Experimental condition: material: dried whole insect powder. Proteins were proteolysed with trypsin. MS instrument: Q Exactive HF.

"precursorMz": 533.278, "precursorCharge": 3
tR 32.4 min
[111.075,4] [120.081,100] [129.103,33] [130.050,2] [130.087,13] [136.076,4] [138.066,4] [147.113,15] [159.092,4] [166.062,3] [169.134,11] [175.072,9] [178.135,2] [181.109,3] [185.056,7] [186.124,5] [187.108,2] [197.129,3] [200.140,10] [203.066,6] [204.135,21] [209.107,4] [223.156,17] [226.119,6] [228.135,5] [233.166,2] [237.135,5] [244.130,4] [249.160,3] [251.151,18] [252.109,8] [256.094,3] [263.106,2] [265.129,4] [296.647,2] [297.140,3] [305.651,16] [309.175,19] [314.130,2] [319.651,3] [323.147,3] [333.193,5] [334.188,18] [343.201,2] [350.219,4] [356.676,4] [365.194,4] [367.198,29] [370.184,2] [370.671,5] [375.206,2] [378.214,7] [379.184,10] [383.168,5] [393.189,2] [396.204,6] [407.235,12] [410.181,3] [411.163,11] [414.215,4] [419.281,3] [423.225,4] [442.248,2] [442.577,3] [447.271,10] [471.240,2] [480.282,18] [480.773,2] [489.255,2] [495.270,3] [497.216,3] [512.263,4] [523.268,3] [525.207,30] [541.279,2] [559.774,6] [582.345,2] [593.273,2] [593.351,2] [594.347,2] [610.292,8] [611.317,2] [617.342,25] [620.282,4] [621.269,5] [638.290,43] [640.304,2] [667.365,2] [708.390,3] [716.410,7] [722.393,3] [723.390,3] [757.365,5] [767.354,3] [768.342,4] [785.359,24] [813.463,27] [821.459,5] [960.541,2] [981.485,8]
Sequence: DSAHNLFPVHIYGK 0.99
Molecular formula: C74H108N20O20; Monoisotopic mass: 1596.8049 Da; Cleavages seen: 12 of 13; Neutral mass: 1596.812 Da
Identified fragments: 120.08 = immonium F | 129.10 = y1-18 | 130.09 = y1-17 | 136.08 = immonium Y | 147.11 = y1 | 169.13 = int(PV-28) | 175.07 = a2 | 185.06 = b2-18 | 186.12 = y2-18 | 187.11 = y2-17 | 197.13 = int(PV) | 200.14 = int(NL-28) | 203.07 = b2 | 204.14 = y2 | 223.16 = int(HI-28) | 228.14 = int(NL) | 237.14 = int(VH) | 251.15 = int(HI) | 252.11 = int(HN) | 256.09 = b3-18 | 263.11 = b5^2+ | 309.18 = y5^2+ | 319.65 = b6^2+ | 323.15 = int(AHN) | 334.19 = int(PVH) | 350.22 = int(VHI) | 365.19 = int(HNL) | 367.20 = y3 | 375.21 = int(NLF) | 383.17 = a4 | 407.24 = y7^2+ | 410.18 = int(SAHN) | 411.16 = b4 | 414.22 = int(HIY) | 442.25 = y11^3+ | 447.27 = int(PVHI) | 480.28 = y4 | 480.77 = y8^2+ | 512.26 = int(HNLF) | 525.21 = b5 | 559.77 = b10^2+ | 610.29 = a6 | 617.34 = y5 | 620.28 = b6-18 | 621.27 = b6-17 | 638.29 = b6 | 716.41 = y6 | 757.37 = a7 | 767.35 = b7-18 | 785.36 = b7 | 813.46 = y7 | 960.54 = y8 | 981.49 = b9